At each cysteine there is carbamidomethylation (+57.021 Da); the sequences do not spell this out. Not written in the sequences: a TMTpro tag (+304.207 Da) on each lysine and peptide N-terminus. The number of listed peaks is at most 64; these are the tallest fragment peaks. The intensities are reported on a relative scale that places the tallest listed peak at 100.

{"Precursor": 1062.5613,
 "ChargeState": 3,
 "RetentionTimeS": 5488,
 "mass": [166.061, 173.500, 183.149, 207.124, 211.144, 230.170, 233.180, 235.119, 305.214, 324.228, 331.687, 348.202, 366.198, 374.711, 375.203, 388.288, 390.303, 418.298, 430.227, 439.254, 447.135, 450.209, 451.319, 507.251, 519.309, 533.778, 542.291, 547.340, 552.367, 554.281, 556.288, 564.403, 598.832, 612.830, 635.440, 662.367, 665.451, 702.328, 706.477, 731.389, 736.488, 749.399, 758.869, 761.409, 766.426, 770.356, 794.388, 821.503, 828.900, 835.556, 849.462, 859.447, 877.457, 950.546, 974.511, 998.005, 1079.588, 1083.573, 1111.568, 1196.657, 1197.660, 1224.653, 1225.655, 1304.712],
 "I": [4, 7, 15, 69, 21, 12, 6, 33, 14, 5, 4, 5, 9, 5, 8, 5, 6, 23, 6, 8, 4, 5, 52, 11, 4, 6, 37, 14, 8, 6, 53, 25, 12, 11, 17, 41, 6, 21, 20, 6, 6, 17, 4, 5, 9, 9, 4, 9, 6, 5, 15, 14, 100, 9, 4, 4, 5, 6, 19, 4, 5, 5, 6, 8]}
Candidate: IEDSQPHIPLIDDTDLEEDAALK (very high)
Explained intensity: 74% | Bonds covered: 15 of 22 | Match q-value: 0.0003 | Protein: Plasma membrane calcium-transporting ATPase 2 (Atp2b2, P11506) | Position in protein: 1175-1197 | Order taken from the database: P9-L16
Peak identities:
183.149,int(IP-CO)
207.124,int(PH-CO)
211.144,int(IP)
235.119,int(PH)
305.214,intact tag
324.228,int(IPL)
348.202,int(PHI)
390.303,a1
418.298,b1
439.254,int(PLID)
447.135,int(DDTD)
450.209,int(SQPH)
451.319,y1
547.340,b2
554.281,int(PLIDD)
556.288,b7(2+)
564.403,y2
612.830,b8(2+)
635.440,y3
662.367,b3
706.477,y4
731.389,b4-H2O
749.399,b4
821.503,y5
849.462,a5
859.447,b5-H2O
877.457,b5
950.546,y6
974.511,b6
1079.588,y7
1083.573,a7
1111.568,b7
1196.657,a8
1197.660,a8 13C
1224.653,b8
1225.655,b8 13C

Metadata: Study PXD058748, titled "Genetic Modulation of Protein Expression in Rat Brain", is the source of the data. The sample was taken from Rattus norvegicus. Recorded for this sample: material: whole brain. The digesting enzyme was trypsin. Measured on Orbitrap Fusion (HCD).